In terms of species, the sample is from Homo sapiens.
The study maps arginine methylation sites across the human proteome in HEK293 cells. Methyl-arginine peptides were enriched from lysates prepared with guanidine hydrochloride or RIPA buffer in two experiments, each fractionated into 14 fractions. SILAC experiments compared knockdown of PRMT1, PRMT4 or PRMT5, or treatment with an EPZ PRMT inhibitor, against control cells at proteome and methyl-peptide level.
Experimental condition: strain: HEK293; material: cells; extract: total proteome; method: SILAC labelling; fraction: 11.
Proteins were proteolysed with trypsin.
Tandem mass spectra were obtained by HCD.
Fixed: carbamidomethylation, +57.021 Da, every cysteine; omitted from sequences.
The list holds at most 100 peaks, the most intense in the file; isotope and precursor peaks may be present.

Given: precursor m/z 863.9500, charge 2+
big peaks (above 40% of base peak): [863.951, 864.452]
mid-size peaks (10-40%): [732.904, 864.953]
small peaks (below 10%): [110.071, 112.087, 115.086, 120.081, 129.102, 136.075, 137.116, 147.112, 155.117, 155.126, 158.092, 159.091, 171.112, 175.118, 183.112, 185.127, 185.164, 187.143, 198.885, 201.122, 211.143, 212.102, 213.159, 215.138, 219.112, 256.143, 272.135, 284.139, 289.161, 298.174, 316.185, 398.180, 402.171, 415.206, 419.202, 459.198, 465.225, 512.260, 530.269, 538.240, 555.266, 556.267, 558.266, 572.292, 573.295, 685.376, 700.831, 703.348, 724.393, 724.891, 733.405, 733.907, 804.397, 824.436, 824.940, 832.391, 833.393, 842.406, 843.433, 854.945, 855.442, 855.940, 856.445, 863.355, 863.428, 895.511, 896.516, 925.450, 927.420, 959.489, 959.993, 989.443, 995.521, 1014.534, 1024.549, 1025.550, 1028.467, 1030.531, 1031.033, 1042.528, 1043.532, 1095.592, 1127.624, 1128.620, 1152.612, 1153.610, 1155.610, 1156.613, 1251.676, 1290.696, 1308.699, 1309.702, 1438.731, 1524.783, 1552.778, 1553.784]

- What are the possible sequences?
  FDRGVGAEPLLPWNR 0.99

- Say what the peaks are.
  p++ isotope = 864.452; p++ = 863.951; y13++ = 732.904; p++ 2nd isotope = 864.953; y7 = 895.511; y13++ isotope = 733.405; y4 = 572.292; b11 = 1155.610; b8 = 832.391; y1 = 175.118; p-NH3++ = 855.442; y4-NH3 = 555.266; y12 = 1308.699; Imm-F = 120.081; y10 = 1152.612; y7 isotope = 896.516; p-NH3++ isotope = 855.940; b11 isotope = 1156.613; b3 = 419.202; b8 isotope = 833.393; b10 = 1042.528; y12 isotope = 1309.702; internal PW = 284.139; y10 isotope = 1153.610; p-H2O++ = 854.945; y13-NH3++ = 724.393; a8 = 804.397; b14 isotope = 1553.784; y4 isotope = 573.295; b14 = 1552.778; y8 = 1024.549; Imm-R-NH3 = 112.087; b4-NH3 = 459.198; y9 = 1095.592; y5 = 685.376; y2-NH3 = 272.135; y4-NH3 isotope = 556.267; y13-NH3++ isotope = 724.891; b9++ = 465.225; b10 isotope = 1043.532; y13++ 2nd isotope = 733.907; internal PW-CO = 256.143; b3-NH3 = 402.171; y8 isotope = 1025.550; internal PWN = 398.180; y1-NH3 = 158.092; y11 = 1251.676; a10 = 1014.534; internal PL = 211.143; a14 = 1524.783; y2 = 289.161; p-NH3++ 2nd isotope = 856.445; b5-NH3 = 558.266; Imm-W = 159.091; b13 = 1438.731; y12-H2O = 1290.696; b7 = 703.348

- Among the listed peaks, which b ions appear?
  b3, b7, b8, b9, b10, b11, b13 and b14.

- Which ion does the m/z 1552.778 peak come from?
  Peak m/z 1552.778 -> b14: the first 14 residues (FDRGVGAEPLLPWN), charge 1+.

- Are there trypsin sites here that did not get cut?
  Cleavage was missed after R3, for a total of 1.

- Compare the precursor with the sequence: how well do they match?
  Calculated m/z: 863.9548; error: -5.6 ppm.